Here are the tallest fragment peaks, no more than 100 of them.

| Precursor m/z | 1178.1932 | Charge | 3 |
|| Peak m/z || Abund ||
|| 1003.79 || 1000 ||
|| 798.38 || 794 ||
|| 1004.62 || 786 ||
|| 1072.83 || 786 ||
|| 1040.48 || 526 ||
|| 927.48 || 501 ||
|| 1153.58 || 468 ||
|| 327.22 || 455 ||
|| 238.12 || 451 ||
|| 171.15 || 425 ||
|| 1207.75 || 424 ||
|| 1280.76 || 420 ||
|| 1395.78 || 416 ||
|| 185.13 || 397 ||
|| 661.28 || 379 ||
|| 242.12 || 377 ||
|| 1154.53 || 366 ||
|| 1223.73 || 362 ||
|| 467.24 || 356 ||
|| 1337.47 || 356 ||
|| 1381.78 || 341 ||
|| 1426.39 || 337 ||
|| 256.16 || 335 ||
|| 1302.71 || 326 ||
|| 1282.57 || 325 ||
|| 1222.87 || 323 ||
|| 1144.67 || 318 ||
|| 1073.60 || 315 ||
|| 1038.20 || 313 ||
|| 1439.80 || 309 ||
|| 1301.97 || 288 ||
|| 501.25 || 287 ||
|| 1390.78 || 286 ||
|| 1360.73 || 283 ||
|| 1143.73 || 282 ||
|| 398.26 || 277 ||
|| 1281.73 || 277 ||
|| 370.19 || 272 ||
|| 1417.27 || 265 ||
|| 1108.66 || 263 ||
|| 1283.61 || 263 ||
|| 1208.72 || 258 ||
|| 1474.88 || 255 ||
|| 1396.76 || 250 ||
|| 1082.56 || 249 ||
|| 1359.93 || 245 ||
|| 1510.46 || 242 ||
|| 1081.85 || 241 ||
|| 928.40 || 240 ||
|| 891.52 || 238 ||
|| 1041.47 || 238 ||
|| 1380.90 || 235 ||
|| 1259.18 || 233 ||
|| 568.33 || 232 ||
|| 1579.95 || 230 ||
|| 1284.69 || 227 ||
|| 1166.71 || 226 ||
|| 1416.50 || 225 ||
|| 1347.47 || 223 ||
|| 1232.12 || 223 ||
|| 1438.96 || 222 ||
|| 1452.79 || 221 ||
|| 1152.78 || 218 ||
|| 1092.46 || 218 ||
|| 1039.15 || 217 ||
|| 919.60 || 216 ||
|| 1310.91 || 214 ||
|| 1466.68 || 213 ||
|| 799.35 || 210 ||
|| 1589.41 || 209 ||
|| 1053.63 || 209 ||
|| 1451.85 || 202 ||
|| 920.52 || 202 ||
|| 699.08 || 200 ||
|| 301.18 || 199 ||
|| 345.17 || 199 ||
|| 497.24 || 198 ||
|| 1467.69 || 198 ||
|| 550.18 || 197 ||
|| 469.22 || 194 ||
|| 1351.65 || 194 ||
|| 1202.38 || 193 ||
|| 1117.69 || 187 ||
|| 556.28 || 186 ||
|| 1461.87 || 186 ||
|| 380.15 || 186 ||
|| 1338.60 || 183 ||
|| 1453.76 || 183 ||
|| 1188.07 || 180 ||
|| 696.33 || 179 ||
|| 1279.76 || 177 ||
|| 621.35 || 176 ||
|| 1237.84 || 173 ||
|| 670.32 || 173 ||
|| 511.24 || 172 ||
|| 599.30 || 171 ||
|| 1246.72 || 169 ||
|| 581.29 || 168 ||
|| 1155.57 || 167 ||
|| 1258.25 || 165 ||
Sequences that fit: {"STAPSAAASASASAAASS[Phospho]PAGGGAEALELLEHC[Carbamidomethyl]GVC[Carbamidomethyl]R[Label:13C(6)15N(4)]": "85%", "STAPSAAASASASAAAS[Phospho]SPAGGGAEALELLEHC[Carbamidomethyl]GVC[Carbamidomethyl]R[Label:13C(6)15N(4)]": "10%"}
These differ only in where the modification sits.
Modified residues: phosphorylation on S18, carbamidomethylation on C33, carbamidomethylation on C36 and a heavy SILAC label on R37 | Chemical formula: C133[13C]6H229N40[15N]4O57PS2 | Theoretical neutral mass: 3531.5635 Da | Precursor error: -1.6 ppm | Intensity explained: 36% | Source protein: Transcription intermediary factor 1-beta (TRIM28, Q13263) | Location: 33-69 | Neutral mass: 3531.558 Da | Residues whose order the peaks leave open: S1-A8, S9-A12, S13-S17, P19-A20, G21-E25, G34-V35
Peaks accounted for (first sequence): 1003.79 -> y19^2, 798.38 -> y6, 1040.48 -> y8, 927.48 -> y7, 1153.58 -> y9, 327.22 -> y2-18, 171.15 -> b2-18, 1280.76 -> y25^2, 1395.78 -> y11, 185.13 -> y1, 661.28 -> y5, 242.12 -> b3-18, 1154.53 -> y9 iso1, 1282.57 -> y10, 1038.20 -> y20-98^2, 501.25 -> y4, 1360.73 -> b17, 1283.61 -> y10 iso1, 1396.76 -> y11 iso1, 928.40 -> y7 iso1, 1041.47 -> y8 iso1, 568.33 -> b7-18, 1438.96 -> y29^2, 1152.78 -> y23-98^2, 919.60 -> y17^2, 1466.68 -> y12, 345.17 -> y2, 497.24 -> b6-18, 1188.07 -> y24-98^2

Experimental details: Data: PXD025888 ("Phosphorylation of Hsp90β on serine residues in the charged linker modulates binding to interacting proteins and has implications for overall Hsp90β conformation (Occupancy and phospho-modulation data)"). The sample originates from Homo sapiens. Note that the instrument was Orbitrap Fusion. The fragment scans are low resolution (about ±0.5 m/z).